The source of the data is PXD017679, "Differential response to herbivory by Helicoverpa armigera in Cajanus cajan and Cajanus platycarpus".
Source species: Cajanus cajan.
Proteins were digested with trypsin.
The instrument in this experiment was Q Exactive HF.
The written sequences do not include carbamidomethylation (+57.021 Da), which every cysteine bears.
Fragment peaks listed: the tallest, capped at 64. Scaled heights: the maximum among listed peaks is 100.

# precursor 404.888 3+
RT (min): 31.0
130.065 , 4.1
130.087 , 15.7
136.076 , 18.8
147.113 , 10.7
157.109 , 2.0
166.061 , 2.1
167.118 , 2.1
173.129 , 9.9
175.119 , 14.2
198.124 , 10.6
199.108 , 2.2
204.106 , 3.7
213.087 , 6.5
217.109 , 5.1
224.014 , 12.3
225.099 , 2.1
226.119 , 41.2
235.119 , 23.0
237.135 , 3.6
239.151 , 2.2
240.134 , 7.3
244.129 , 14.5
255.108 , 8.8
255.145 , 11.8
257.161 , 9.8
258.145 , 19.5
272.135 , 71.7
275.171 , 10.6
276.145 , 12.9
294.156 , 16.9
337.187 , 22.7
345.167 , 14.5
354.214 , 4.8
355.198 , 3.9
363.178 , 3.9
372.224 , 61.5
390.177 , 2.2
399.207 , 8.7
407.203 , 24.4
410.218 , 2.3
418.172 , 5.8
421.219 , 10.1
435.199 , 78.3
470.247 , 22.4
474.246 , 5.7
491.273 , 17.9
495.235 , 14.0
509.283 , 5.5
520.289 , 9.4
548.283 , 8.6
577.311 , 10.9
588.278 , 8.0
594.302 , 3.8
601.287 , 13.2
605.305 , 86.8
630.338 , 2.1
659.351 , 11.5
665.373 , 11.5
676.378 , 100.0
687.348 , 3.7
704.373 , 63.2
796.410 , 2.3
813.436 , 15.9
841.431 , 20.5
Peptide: RDYLGVHPQK (almost certain)
Chemical formula: C54H85N17O15 | Protein: Ferredoxin--nitrite reductase, chloroplastic (KK1_046628, A0A151UD23) | Precursor neutral mass: 1211.642 Da | Order not fixed by the main ion series: R1-D2
Identified fragments: 147.113 = y(1), 275.171 = y(2), 372.224 = y(3), 509.283 = y(4), 255.145 = y(4)^2+, 665.373 = y(6), 272.135 = b(2), 435.199 = b(3), 548.283 = b(4), 605.305 = b(5), 704.373 = b(6), 841.431 = b(7), 421.219 = b(7)^2+, 130.087 = y(1)-NH3, 257.161 = y(2)-H2O, 258.145 = y(2)-NH3, 354.214 = y(3)-H2O, 355.198 = y(3)-NH3, 491.273 = y(4)-H2O, 255.108 = b(2)-NH3, 418.172 = b(3)-NH3, 588.278 = b(5)-NH3, 687.348 = b(6)-NH3, 407.203 = a(3), 520.289 = a(4), 577.311 = a(5), 676.378 = a(6), 813.436 = a(7), 399.207 = prec-NH3^3+, 198.124 = internal PQ-CO, 226.119 = internal PQ, 235.119 = internal HP, 237.135 = internal VH, 294.156 = internal GVH, 363.178 = internal HPQ, 136.076 = imm(Y)